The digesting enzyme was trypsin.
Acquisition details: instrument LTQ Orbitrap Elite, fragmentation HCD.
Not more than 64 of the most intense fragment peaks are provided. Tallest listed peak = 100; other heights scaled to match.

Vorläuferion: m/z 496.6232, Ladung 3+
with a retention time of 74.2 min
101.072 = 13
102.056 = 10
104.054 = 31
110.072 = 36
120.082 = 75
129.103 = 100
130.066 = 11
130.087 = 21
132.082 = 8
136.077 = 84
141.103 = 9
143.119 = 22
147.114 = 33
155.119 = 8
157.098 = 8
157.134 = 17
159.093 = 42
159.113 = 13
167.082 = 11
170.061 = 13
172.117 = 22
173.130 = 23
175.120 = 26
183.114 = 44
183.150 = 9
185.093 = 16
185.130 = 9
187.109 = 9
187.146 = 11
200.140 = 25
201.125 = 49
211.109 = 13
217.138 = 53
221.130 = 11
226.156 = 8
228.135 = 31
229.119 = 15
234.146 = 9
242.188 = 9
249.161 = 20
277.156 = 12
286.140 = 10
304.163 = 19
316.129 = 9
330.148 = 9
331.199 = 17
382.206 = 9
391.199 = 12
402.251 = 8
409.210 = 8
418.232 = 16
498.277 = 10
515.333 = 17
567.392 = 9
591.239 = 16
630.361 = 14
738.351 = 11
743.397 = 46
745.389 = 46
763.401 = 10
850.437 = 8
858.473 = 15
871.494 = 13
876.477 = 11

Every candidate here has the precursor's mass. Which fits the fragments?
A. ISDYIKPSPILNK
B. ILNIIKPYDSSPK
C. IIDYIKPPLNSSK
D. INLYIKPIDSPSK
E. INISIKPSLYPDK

Result: D, INLYIKPIDSPSK.

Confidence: 99%
Identified fragments: y(1)-H2O 129.103; immonium Y 136.077; y(7) 743.397; y(1) 147.114; b(2) 228.135; a(2) 200.140; y(1)-NH3 130.087; y(3) 331.199; y(4) 418.232; b(2)-NH3 211.109; y(8) 871.494; internal NLY 391.199; y(2) 234.146; y(3)-H2O++ 157.098
Apparently also in the isolation window: MLDDIINR (2+, m/z 495.26): y(1) 175.120; y(3) 402.251; y(4) 515.333; y(5) 630.361; y(6) 745.389; y(7) 858.473